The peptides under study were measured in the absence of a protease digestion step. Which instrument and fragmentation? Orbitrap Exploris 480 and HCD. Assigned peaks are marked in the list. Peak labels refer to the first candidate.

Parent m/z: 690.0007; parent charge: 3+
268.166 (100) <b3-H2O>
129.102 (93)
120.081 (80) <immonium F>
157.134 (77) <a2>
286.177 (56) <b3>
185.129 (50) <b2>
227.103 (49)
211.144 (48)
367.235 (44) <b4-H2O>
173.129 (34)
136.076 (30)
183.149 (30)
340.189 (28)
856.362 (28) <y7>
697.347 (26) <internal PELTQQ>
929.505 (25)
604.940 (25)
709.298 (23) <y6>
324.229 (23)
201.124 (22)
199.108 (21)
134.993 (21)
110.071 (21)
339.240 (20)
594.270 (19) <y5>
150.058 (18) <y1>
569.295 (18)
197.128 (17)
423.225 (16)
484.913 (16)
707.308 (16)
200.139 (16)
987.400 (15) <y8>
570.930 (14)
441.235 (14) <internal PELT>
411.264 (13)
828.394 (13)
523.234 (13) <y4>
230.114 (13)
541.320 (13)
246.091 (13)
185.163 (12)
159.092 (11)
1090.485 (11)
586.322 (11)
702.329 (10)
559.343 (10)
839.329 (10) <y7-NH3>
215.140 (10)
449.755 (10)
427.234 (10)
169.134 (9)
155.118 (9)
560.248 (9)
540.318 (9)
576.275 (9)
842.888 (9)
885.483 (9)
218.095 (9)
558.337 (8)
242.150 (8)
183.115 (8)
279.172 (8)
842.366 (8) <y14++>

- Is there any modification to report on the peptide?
  No.

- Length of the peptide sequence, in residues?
  Residues: 18.

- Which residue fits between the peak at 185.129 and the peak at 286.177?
  The distance between the peaks is 101.048, which fits the residue mass of threonine (T), 101.048.

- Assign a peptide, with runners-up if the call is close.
  ALTVPELTQQMFDAKNMM
Chance of being right: 99%

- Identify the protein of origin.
  Tubulin beta-3 chain (TUBB3, Q13509, Homo sapiens), residues 283 to 300; the same sequence is also encoded elsewhere (other genes: 2).

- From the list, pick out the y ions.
  y1, y4, y5, y6, y7, y8 and y14.

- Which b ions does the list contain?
  b2 and b3.

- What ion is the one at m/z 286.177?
  m/z 286.177 is due to b3, that is, the first 3 residues (ALT), charge 1+.